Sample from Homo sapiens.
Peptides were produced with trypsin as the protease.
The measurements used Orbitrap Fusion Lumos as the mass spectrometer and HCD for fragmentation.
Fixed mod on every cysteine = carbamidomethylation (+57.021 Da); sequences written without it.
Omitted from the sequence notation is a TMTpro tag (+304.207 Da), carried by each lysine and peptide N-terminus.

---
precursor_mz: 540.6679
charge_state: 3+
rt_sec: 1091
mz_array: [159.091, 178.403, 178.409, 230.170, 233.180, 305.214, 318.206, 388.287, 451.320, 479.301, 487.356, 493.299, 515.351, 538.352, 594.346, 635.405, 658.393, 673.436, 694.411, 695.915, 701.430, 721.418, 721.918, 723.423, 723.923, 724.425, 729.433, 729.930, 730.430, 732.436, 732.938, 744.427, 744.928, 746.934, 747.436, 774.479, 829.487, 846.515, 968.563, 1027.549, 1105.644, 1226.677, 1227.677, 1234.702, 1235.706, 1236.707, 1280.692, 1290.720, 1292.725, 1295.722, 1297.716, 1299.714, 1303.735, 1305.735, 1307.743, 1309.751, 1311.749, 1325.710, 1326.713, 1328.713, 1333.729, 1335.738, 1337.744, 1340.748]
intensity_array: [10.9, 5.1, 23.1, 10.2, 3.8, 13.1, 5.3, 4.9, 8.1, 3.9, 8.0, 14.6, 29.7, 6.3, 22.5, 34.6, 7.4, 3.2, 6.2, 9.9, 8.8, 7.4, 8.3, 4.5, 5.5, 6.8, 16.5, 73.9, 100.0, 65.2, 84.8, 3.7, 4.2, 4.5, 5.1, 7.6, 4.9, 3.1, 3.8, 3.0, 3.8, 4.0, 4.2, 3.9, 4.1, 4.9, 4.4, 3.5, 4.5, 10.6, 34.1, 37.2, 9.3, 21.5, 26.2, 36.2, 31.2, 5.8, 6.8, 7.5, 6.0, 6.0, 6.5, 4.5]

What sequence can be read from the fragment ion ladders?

The neutral mass is 1618.982 Da for the 3+ precursor at m/z 540.6679.

Take water plus a proton (19.018) as the start and read the y series from the C-terminus:
y1 451.320: +432.302 = K(+304.21)
y2 538.352: +87.032 = S
y3 635.405: +97.053 = P
y? 1105.644: +470.239 = a gap of unknown composition
Between the last y ion and the whole peptide (MH+): 514.35 = possibly L/I + P, after taking off the terminal +304.21 (order not shown)

b series read N-terminus first; origin at a proton (1.007):
b2 515.351: +514.344 = possibly L/I + P, after taking off the terminal +304.21 (order not shown)
b3 701.430: +186.079 = W
b4 829.487: +128.057 = Q

Across the two ladders, b 829.487 to the complement of y 635.405: 156.10 = R

Combined: [514.344 Da]WQRPSK. These steps give only the mass of each gap.

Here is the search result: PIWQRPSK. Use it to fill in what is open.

(tmtpro)-PI weighs 514.344, for the gap of 514.344.
Peptide mass: 1618.980 Da (calculated).

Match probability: 0.99
Peak assignments:
* 451.320 = y1
* 538.352 = y2
* 635.405 = y3
* 318.206 = y3²⁺
* 1105.644 = y6
* 515.351 = b2
* 701.430 = b3
* 829.487 = b4
* 493.299 = b5²⁺
* 774.479 = y4-NH3
* 968.563 = b5-NH3
* 487.356 = a2
* 673.436 = a3
* 159.091 = W immonium
* 305.214 = whole tag